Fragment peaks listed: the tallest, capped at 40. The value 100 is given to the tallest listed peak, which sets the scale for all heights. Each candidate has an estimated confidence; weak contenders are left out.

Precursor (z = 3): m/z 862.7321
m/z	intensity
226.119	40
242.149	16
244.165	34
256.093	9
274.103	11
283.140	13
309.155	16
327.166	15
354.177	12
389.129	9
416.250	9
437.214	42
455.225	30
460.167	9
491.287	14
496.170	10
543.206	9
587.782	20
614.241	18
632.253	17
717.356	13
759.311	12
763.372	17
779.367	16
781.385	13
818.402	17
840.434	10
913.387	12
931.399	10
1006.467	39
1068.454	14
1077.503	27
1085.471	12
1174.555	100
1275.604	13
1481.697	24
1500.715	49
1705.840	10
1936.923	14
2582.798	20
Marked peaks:
internal-PGA: 226.119
y(2)+: 244.165
b(3)-H2O+: 256.093
b(3)+: 274.103
internal-PGAG: 283.140
internal-ATPG: 327.166
internal-PGAGA: 354.177
internal-SDAD: 389.129
y(4)+: 416.250
internal-PGAGAT: 455.225
b(5)+: 460.167
y(11)++: 587.782
b(7)-H2O+: 614.241
b(7)+: 632.253
y(6)+: 717.356
y(7)+: 818.402
y(9)+: 1006.467
b(13)-H2O+: 1068.454
y(10)+: 1077.503
y(11)+: 1174.555
y(12)+: 1275.604
y(15)+: 1500.715
y(21)-H2O+: 1936.923
Candidate: ASDADATPGAGATPGATPAGMTWDATPK
Posterior probability: 0.90
Not ruled out: n/a
Modifications: none; Bond coverage: 12 of 27; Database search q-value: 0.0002; Stretches of unproven order: A1-D3, A4-D5, A6-T7, P8-T13, P14-A16, G20-M21, W23-D24, A25-T26, P27-K28

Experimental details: Sample conditions: organism: Physcomitrella patens. Protease used: trypsin. Acquired on Q Exactive.